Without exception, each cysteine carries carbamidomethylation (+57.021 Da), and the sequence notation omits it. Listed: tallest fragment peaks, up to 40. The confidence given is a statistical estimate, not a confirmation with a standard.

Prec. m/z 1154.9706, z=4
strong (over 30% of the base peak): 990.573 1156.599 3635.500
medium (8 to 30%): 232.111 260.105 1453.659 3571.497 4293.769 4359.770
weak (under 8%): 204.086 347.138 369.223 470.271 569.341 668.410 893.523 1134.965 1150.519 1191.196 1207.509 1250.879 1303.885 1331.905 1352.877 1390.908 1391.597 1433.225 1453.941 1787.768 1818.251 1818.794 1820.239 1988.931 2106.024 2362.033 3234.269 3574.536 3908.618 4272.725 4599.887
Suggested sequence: CVSTNM[+15.9949]CIPASFHCDEESDCPDRSDEFGCM[+15.9949]PPQVVTPPR, 90%
Elemental formula: C187H286N54O69S7 | Theoretical neutral mass: 4615.8576 Da | Explained intensity: 53% | Cleavages seen: 11 of 38 | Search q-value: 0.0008 | Protein: Basement membrane-specific heparan sulfate proteoglycan core protein (HSPG2, P98160) | Taxon: Homo sapiens
Ion assignments:
232.111 a2
260.105 b2
347.138 b3
369.223 y3
470.271 y4
569.341 y5
668.410 y6
893.523 y8
990.573 y9
1818.251 y31++
1988.931 y17
3571.497 y31-CH4SO
3635.500 y31
3908.618 y33
4293.769 y37-CH4SO

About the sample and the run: Source organism: Homo sapiens. Conditions of this sample: material: kidney glomeruli (laser-microdissected, FFPE biopsy); clinical group: primary focal segmental glomerulosclerosis. Proteins were proteolysed with trypsin. Note that the instrument was Q Exactive.